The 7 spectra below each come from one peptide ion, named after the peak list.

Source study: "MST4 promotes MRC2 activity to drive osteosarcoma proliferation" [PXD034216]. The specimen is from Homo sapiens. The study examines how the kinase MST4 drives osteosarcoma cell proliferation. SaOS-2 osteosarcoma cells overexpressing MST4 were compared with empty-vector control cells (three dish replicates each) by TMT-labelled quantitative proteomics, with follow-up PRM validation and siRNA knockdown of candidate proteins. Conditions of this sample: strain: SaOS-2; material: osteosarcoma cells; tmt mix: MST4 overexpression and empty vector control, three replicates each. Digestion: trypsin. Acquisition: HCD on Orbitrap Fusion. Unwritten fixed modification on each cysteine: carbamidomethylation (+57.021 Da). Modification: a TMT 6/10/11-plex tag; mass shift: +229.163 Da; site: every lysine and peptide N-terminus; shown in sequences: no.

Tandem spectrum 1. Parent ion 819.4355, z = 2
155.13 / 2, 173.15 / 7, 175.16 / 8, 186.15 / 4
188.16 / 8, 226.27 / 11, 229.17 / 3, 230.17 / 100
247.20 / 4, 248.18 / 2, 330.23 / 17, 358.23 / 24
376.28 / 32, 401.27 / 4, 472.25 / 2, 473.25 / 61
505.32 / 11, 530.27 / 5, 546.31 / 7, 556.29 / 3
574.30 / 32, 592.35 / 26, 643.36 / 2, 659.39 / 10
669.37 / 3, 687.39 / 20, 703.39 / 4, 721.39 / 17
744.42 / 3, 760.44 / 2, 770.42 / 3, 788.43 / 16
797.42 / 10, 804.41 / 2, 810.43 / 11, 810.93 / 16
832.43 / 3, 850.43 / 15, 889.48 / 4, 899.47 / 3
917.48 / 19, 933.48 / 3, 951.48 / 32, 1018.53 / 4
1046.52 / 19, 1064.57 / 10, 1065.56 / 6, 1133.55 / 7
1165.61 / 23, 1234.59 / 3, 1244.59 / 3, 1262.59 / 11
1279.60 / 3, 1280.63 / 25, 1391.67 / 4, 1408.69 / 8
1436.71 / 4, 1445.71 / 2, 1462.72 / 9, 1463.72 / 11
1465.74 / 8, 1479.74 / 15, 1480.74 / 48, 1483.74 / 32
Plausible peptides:
* QDTITEESEK 0.99
Labelled peaks:
155.13 / 2 (unassigned), 173.15 / 7 (unassigned), 175.16 / 8 (unassigned), 186.15 / 4 (unassigned)
188.16 / 8 (unassigned), 226.27 / 11 (unassigned), 229.17 / 3 (unassigned), 230.17 / 100 (tag ion)
247.20 / 4 (unassigned), 248.18 / 2 (unassigned), 330.23 / 17 (a1), 358.23 / 24 (b1)
376.28 / 32 (y1), 401.27 / 4 (unassigned), 472.25 / 2 (unassigned), 473.25 / 61 (b2)
505.32 / 11 (y2), 530.27 / 5 (unassigned), 546.31 / 7 (a3), 556.29 / 3 (b3-H2O)
574.30 / 32 (b3), 592.35 / 26 (y3), 643.36 / 2 (unassigned), 659.39 / 10 (a4)
669.37 / 3 (b4-H2O), 687.39 / 20 (b4), 703.39 / 4 (y4-H2O), 721.39 / 17 (y4)
744.42 / 3 (unassigned), 760.44 / 2 (a5), 770.42 / 3 (b5-H2O), 788.43 / 16 (b5)
797.42 / 10 (unassigned), 804.41 / 2 (unassigned), 810.43 / 11 (precursor-H2O++), 810.93 / 16 (precursor-NH3++)
832.43 / 3 (y5-H2O), 850.43 / 15 (y5), 889.48 / 4 (a6), 899.47 / 3 (b6-H2O)
917.48 / 19 (b6), 933.48 / 3 (y6-H2O), 951.48 / 32 (y6), 1018.53 / 4 (a7)
1046.52 / 19 (b7), 1064.57 / 10 (y7), 1065.56 / 6 (unassigned), 1133.55 / 7 (b8)
1165.61 / 23 (y8), 1234.59 / 3 (a9), 1244.59 / 3 (unassigned), 1262.59 / 11 (b9)
1279.60 / 3 (unassigned), 1280.63 / 25 (y9), 1391.67 / 4 (unassigned), 1408.69 / 8 (unassigned)
1436.71 / 4 (unassigned), 1445.71 / 2 (unassigned), 1462.72 / 9 (unassigned), 1463.72 / 11 (unassigned)
1465.74 / 8 (unassigned), 1479.74 / 15 (unassigned), 1480.74 / 48 (unassigned), 1483.74 / 32 (unassigned)

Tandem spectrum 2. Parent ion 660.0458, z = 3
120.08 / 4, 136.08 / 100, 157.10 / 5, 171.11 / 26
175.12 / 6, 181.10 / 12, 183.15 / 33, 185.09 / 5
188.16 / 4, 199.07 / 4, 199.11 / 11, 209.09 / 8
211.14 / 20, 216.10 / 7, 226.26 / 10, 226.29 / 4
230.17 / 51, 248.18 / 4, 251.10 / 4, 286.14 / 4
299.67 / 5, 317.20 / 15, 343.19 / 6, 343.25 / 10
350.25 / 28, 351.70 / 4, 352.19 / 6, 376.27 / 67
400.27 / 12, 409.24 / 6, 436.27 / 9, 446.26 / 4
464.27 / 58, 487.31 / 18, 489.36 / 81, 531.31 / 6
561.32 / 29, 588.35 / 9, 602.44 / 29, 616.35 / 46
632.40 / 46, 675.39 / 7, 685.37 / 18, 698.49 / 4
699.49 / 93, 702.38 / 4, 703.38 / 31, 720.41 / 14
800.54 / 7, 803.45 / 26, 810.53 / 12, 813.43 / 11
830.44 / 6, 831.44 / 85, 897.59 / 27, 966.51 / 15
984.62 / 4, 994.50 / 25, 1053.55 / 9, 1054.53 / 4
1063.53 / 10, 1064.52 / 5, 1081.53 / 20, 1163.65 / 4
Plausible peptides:
* LGSESQYSPTPLLK 0.99
Labelled peaks:
120.08 / 4 (unassigned), 136.08 / 100 (Y immonium), 157.10 / 5 (internal SP-CO), 171.11 / 26 (internal PT-CO)
175.12 / 6 (unassigned), 181.10 / 12 (internal PT-H2O), 183.15 / 33 (internal PL-CO), 185.09 / 5 (internal SP)
188.16 / 4 (unassigned), 199.07 / 4 (unassigned), 199.11 / 11 (internal PT), 209.09 / 8 (unassigned)
211.14 / 20 (internal PL), 216.10 / 7 (internal SQ), 226.26 / 10 (unassigned), 226.29 / 4 (unassigned)
230.17 / 51 (tag ion), 248.18 / 4 (unassigned), 251.10 / 4 (internal YS), 286.14 / 4 (internal SPT)
299.67 / 5 (unassigned), 317.20 / 15 (unassigned), 343.19 / 6 (unassigned), 343.25 / 10 (b1)
350.25 / 28 (y4++), 351.70 / 4 (unassigned), 352.19 / 6 (unassigned), 376.27 / 67 (y1)
400.27 / 12 (b2), 409.24 / 6 (internal PTPL), 436.27 / 9 (unassigned), 446.26 / 4 (unassigned)
464.27 / 58 (unassigned), 487.31 / 18 (b3), 489.36 / 81 (y2), 531.31 / 6 (unassigned)
561.32 / 29 (unassigned), 588.35 / 9 (unassigned), 602.44 / 29 (y3), 616.35 / 46 (b4)
632.40 / 46 (unassigned), 675.39 / 7 (a5), 685.37 / 18 (b5-H2O), 698.49 / 4 (unassigned)
699.49 / 93 (y4), 702.38 / 4 (unassigned), 703.38 / 31 (b5), 720.41 / 14 (unassigned)
800.54 / 7 (y5), 803.45 / 26 (a6), 810.53 / 12 (unassigned), 813.43 / 11 (b6-H2O)
830.44 / 6 (unassigned), 831.44 / 85 (b6), 897.59 / 27 (y6), 966.51 / 15 (a7)
984.62 / 4 (y7), 994.50 / 25 (b7), 1053.55 / 9 (unassigned), 1054.53 / 4 (unassigned)
1063.53 / 10 (b8-H2O), 1064.52 / 5 (b8-NH3), 1081.53 / 20 (b8), 1163.65 / 4 (unassigned)

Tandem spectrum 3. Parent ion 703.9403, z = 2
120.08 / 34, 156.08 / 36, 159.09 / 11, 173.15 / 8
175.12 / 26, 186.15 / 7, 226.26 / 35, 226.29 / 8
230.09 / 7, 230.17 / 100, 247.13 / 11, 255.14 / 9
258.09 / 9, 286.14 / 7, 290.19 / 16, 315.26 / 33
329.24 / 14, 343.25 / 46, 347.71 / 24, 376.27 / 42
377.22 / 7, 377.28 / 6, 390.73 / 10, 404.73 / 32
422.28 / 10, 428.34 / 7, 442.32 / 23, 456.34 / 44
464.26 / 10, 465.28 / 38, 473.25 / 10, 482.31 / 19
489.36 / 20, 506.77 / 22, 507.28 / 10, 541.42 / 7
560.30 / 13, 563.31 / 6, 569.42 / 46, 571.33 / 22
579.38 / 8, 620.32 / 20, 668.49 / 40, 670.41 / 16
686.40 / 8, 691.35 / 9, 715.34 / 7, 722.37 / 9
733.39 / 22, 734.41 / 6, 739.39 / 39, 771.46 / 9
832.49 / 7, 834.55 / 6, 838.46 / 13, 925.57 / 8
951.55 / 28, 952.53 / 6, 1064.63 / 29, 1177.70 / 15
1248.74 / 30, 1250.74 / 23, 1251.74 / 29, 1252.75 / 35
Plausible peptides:
* LLLVPCPPLR 0.99
Labelled peaks:
120.08 / 34 (unassigned), 156.08 / 36 (unassigned), 159.09 / 11 (unassigned), 173.15 / 8 (unassigned)
175.12 / 26 (y1), 186.15 / 7 (unassigned), 226.26 / 35 (unassigned), 226.29 / 8 (unassigned)
230.09 / 7 (unassigned), 230.17 / 100 (tag ion), 247.13 / 11 (unassigned), 255.14 / 9 (unassigned)
258.09 / 9 (unassigned), 286.14 / 7 (unassigned), 290.19 / 16 (unassigned), 315.26 / 33 (a1)
329.24 / 14 (unassigned), 343.25 / 46 (b1), 347.71 / 24 (unassigned), 376.27 / 42 (unassigned)
377.22 / 7 (unassigned), 377.28 / 6 (unassigned), 390.73 / 10 (unassigned), 404.73 / 32 (unassigned)
422.28 / 10 (unassigned), 428.34 / 7 (a2), 442.32 / 23 (unassigned), 456.34 / 44 (b2)
464.26 / 10 (unassigned), 465.28 / 38 (y4-NH3), 473.25 / 10 (unassigned), 482.31 / 19 (y4)
489.36 / 20 (unassigned), 506.77 / 22 (unassigned), 507.28 / 10 (unassigned), 541.42 / 7 (a3)
560.30 / 13 (unassigned), 563.31 / 6 (unassigned), 569.42 / 46 (b3), 571.33 / 22 (unassigned)
579.38 / 8 (unassigned), 620.32 / 20 (unassigned), 668.49 / 40 (b4), 670.41 / 16 (unassigned)
686.40 / 8 (unassigned), 691.35 / 9 (unassigned), 715.34 / 7 (unassigned), 722.37 / 9 (unassigned)
733.39 / 22 (unassigned), 734.41 / 6 (unassigned), 739.39 / 39 (y6), 771.46 / 9 (unassigned)
832.49 / 7 (unassigned), 834.55 / 6 (unassigned), 838.46 / 13 (y7), 925.57 / 8 (b6)
951.55 / 28 (y8), 952.53 / 6 (unassigned), 1064.63 / 29 (y9), 1177.70 / 15 (unassigned)
1248.74 / 30 (unassigned), 1250.74 / 23 (unassigned), 1251.74 / 29 (unassigned), 1252.75 / 35 (unassigned)

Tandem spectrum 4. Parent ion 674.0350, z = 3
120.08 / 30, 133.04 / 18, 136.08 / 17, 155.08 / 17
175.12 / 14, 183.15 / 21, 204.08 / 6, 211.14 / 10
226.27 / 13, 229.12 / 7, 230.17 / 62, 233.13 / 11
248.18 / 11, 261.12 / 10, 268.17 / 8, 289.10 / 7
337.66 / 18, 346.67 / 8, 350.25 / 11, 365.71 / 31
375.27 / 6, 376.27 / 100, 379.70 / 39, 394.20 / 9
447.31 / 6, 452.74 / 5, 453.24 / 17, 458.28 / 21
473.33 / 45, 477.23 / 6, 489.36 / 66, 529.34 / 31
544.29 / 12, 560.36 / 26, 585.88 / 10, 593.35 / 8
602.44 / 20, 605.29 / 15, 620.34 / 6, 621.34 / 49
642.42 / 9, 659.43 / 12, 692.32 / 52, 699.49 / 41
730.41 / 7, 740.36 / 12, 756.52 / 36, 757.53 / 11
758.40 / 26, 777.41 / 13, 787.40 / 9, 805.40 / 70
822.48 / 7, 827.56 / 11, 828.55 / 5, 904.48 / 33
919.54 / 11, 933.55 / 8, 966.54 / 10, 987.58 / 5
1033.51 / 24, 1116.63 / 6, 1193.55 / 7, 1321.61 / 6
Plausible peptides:
* CSQSLVECAGPLLK 0.99
Labelled peaks:
120.08 / 30 (unassigned), 133.04 / 18 (C(cam) immonium), 136.08 / 17 (unassigned), 155.08 / 17 (internal GP)
175.12 / 14 (unassigned), 183.15 / 21 (internal PL-CO), 204.08 / 6 (unassigned), 211.14 / 10 (internal PL)
226.27 / 13 (unassigned), 229.12 / 7 (internal VE), 230.17 / 62 (tag ion), 233.13 / 11 (unassigned)
248.18 / 11 (unassigned), 261.12 / 10 (unassigned), 268.17 / 8 (internal GPL), 289.10 / 7 (internal CAG)
337.66 / 18 (unassigned), 346.67 / 8 (unassigned), 350.25 / 11 (y4++), 365.71 / 31 (unassigned)
375.27 / 6 (unassigned), 376.27 / 100 (y1), 379.70 / 39 (unassigned), 394.20 / 9 (unassigned)
447.31 / 6 (unassigned), 452.74 / 5 (unassigned), 453.24 / 17 (unassigned), 458.28 / 21 (unassigned)
473.33 / 45 (unassigned), 477.23 / 6 (b2), 489.36 / 66 (y2), 529.34 / 31 (unassigned)
544.29 / 12 (unassigned), 560.36 / 26 (unassigned), 585.88 / 10 (unassigned), 593.35 / 8 (unassigned)
602.44 / 20 (y3), 605.29 / 15 (b3), 620.34 / 6 (unassigned), 621.34 / 49 (unassigned)
642.42 / 9 (unassigned), 659.43 / 12 (unassigned), 692.32 / 52 (b4), 699.49 / 41 (y4)
730.41 / 7 (unassigned), 740.36 / 12 (unassigned), 756.52 / 36 (y5), 757.53 / 11 (unassigned)
758.40 / 26 (unassigned), 777.41 / 13 (a5), 787.40 / 9 (b5-H2O), 805.40 / 70 (b5)
822.48 / 7 (unassigned), 827.56 / 11 (y6), 828.55 / 5 (unassigned), 904.48 / 33 (b6)
919.54 / 11 (unassigned), 933.55 / 8 (unassigned), 966.54 / 10 (unassigned), 987.58 / 5 (y7)
1033.51 / 24 (b7), 1116.63 / 6 (y8), 1193.55 / 7 (b8), 1321.61 / 6 (b10)

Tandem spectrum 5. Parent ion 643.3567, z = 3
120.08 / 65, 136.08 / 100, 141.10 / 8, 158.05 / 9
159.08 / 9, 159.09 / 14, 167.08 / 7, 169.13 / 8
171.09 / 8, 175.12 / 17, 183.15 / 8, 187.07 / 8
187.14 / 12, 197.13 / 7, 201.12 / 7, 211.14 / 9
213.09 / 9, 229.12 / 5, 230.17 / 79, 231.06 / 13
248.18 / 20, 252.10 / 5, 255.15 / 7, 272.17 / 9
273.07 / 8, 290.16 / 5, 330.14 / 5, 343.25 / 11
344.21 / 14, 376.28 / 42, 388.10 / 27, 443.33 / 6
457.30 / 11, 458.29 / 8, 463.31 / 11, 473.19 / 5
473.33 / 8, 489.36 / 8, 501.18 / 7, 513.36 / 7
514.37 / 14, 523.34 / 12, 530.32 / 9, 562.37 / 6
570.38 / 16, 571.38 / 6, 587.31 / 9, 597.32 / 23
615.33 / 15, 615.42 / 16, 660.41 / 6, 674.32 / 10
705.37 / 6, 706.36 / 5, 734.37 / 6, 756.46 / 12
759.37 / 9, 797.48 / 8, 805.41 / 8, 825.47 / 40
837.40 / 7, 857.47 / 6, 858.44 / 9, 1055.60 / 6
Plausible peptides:
* NLLWINSVAQQAEGR 0.90
Labelled peaks:
120.08 / 65 (unassigned), 136.08 / 100 (unassigned), 141.10 / 8 (unassigned), 158.05 / 9 (unassigned)
159.08 / 9 (unassigned), 159.09 / 14 (W immonium), 167.08 / 7 (unassigned), 169.13 / 8 (unassigned)
171.09 / 8 (unassigned), 175.12 / 17 (y1), 183.15 / 8 (unassigned), 187.07 / 8 (unassigned)
187.14 / 12 (unassigned), 197.13 / 7 (unassigned), 201.12 / 7 (unassigned), 211.14 / 9 (unassigned)
213.09 / 9 (unassigned), 229.12 / 5 (unassigned), 230.17 / 79 (tag ion), 231.06 / 13 (unassigned)
248.18 / 20 (unassigned), 252.10 / 5 (unassigned), 255.15 / 7 (unassigned), 272.17 / 9 (unassigned)
273.07 / 8 (unassigned), 290.16 / 5 (unassigned), 330.14 / 5 (unassigned), 343.25 / 11 (unassigned)
344.21 / 14 (b1), 376.28 / 42 (unassigned), 388.10 / 27 (unassigned), 443.33 / 6 (unassigned)
457.30 / 11 (b2), 458.29 / 8 (unassigned), 463.31 / 11 (unassigned), 473.19 / 5 (unassigned)
473.33 / 8 (unassigned), 489.36 / 8 (unassigned), 501.18 / 7 (unassigned), 513.36 / 7 (unassigned)
514.37 / 14 (unassigned), 523.34 / 12 (unassigned), 530.32 / 9 (unassigned), 562.37 / 6 (unassigned)
570.38 / 16 (b3), 571.38 / 6 (unassigned), 587.31 / 9 (unassigned), 597.32 / 23 (unassigned)
615.33 / 15 (unassigned), 615.42 / 16 (unassigned), 660.41 / 6 (unassigned), 674.32 / 10 (unassigned)
705.37 / 6 (unassigned), 706.36 / 5 (unassigned), 734.37 / 6 (unassigned), 756.46 / 12 (b4)
759.37 / 9 (y7), 797.48 / 8 (unassigned), 805.41 / 8 (unassigned), 825.47 / 40 (unassigned)
837.40 / 7 (unassigned), 857.47 / 6 (unassigned), 858.44 / 9 (y8), 1055.60 / 6 (unassigned)

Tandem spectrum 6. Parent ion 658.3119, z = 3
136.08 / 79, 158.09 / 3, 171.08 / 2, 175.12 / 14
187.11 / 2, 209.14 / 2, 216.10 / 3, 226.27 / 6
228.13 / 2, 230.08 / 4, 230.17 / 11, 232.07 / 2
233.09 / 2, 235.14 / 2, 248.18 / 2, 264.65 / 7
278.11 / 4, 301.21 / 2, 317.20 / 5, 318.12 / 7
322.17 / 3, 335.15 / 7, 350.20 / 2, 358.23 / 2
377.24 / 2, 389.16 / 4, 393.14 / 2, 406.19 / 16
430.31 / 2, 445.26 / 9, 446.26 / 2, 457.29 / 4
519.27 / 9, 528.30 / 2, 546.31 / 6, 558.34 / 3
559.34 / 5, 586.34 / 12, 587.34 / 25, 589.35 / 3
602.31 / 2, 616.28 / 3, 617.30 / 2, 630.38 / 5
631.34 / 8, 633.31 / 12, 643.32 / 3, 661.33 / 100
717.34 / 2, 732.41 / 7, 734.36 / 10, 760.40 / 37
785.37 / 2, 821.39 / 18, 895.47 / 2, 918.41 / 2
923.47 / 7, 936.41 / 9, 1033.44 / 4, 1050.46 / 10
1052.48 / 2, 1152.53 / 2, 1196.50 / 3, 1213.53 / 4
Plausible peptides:
* SQTDVYNDSTNLACR 0.99
Labelled peaks:
136.08 / 79 (Y immonium), 158.09 / 3 (y1-NH3), 171.08 / 2 (unassigned), 175.12 / 14 (y1)
187.11 / 2 (unassigned), 209.14 / 2 (unassigned), 216.10 / 3 (internal TN), 226.27 / 6 (unassigned)
228.13 / 2 (internal NL), 230.08 / 4 (internal ND), 230.17 / 11 (tag ion), 232.07 / 2 (internal AC)
233.09 / 2 (unassigned), 235.14 / 2 (unassigned), 248.18 / 2 (unassigned), 264.65 / 7 (unassigned)
278.11 / 4 (internal YN), 301.21 / 2 (unassigned), 317.20 / 5 (b1), 318.12 / 7 (y2-NH3)
322.17 / 3 (unassigned), 335.15 / 7 (y2), 350.20 / 2 (unassigned), 358.23 / 2 (unassigned)
377.24 / 2 (unassigned), 389.16 / 4 (y3-NH3), 393.14 / 2 (internal YND), 406.19 / 16 (y3)
430.31 / 2 (unassigned), 445.26 / 9 (b2), 446.26 / 2 (unassigned), 457.29 / 4 (unassigned)
519.27 / 9 (y4), 528.30 / 2 (b3-H2O), 546.31 / 6 (b3), 558.34 / 3 (unassigned)
559.34 / 5 (unassigned), 586.34 / 12 (unassigned), 587.34 / 25 (unassigned), 589.35 / 3 (unassigned)
602.31 / 2 (unassigned), 616.28 / 3 (y5-NH3), 617.30 / 2 (unassigned), 630.38 / 5 (unassigned)
631.34 / 8 (unassigned), 633.31 / 12 (y5), 643.32 / 3 (b4-H2O), 661.33 / 100 (b4)
717.34 / 2 (y6-NH3), 732.41 / 7 (a5), 734.36 / 10 (y6), 760.40 / 37 (b5)
785.37 / 2 (unassigned), 821.39 / 18 (y7), 895.47 / 2 (a6), 918.41 / 2 (y8-H2O)
923.47 / 7 (b6), 936.41 / 9 (y8), 1033.44 / 4 (y9-NH3), 1050.46 / 10 (y9)
1052.48 / 2 (unassigned), 1152.53 / 2 (b8), 1196.50 / 3 (y10-NH3), 1213.53 / 4 (y10)

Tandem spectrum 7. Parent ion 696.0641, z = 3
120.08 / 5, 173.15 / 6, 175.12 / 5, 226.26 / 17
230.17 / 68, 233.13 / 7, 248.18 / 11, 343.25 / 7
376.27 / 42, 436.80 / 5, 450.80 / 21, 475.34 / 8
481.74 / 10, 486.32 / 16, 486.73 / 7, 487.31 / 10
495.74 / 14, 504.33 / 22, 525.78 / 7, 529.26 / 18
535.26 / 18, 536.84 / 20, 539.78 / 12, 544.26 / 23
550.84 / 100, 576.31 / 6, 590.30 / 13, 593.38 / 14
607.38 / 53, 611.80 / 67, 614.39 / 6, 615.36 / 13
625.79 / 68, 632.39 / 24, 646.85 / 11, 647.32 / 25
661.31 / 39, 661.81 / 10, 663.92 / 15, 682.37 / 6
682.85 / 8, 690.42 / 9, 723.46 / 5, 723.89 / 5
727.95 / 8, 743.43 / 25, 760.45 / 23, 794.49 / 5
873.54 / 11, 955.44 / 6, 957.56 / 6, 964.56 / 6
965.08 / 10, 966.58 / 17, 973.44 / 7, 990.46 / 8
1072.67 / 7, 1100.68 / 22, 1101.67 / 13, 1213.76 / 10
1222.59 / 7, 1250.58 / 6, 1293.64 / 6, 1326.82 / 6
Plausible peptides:
* KDCSETLATFVK 0.90
Labelled peaks:
120.08 / 5 (F immonium), 173.15 / 6 (unassigned), 175.12 / 5 (unassigned), 226.26 / 17 (unassigned)
230.17 / 68 (tag ion), 233.13 / 7 (unassigned), 248.18 / 11 (unassigned), 343.25 / 7 (unassigned)
376.27 / 42 (y1), 436.80 / 5 (unassigned), 450.80 / 21 (unassigned), 475.34 / 8 (y2)
481.74 / 10 (unassigned), 486.32 / 16 (unassigned), 486.73 / 7 (unassigned), 487.31 / 10 (unassigned)
495.74 / 14 (unassigned), 504.33 / 22 (unassigned), 525.78 / 7 (unassigned), 529.26 / 18 (unassigned)
535.26 / 18 (unassigned), 536.84 / 20 (unassigned), 539.78 / 12 (b5++), 544.26 / 23 (unassigned)
550.84 / 100 (unassigned), 576.31 / 6 (unassigned), 590.30 / 13 (b6++), 593.38 / 14 (unassigned)
607.38 / 53 (unassigned), 611.80 / 67 (unassigned), 614.39 / 6 (unassigned), 615.36 / 13 (unassigned)
625.79 / 68 (unassigned), 632.39 / 24 (unassigned), 646.85 / 11 (b7++), 647.32 / 25 (unassigned)
661.31 / 39 (unassigned), 661.81 / 10 (unassigned), 663.92 / 15 (unassigned), 682.37 / 6 (b8++)
682.85 / 8 (unassigned), 690.42 / 9 (unassigned), 723.46 / 5 (y4), 723.89 / 5 (b9-H2O++)
727.95 / 8 (unassigned), 743.43 / 25 (unassigned), 760.45 / 23 (unassigned), 794.49 / 5 (y5)
873.54 / 11 (unassigned), 955.44 / 6 (unassigned), 957.56 / 6 (unassigned), 964.56 / 6 (unassigned)
965.08 / 10 (unassigned), 966.58 / 17 (unassigned), 973.44 / 7 (unassigned), 990.46 / 8 (unassigned)
1072.67 / 7 (unassigned), 1100.68 / 22 (unassigned), 1101.67 / 13 (unassigned), 1213.76 / 10 (unassigned)
1222.59 / 7 (unassigned), 1250.58 / 6 (unassigned), 1293.64 / 6 (unassigned), 1326.82 / 6 (unassigned)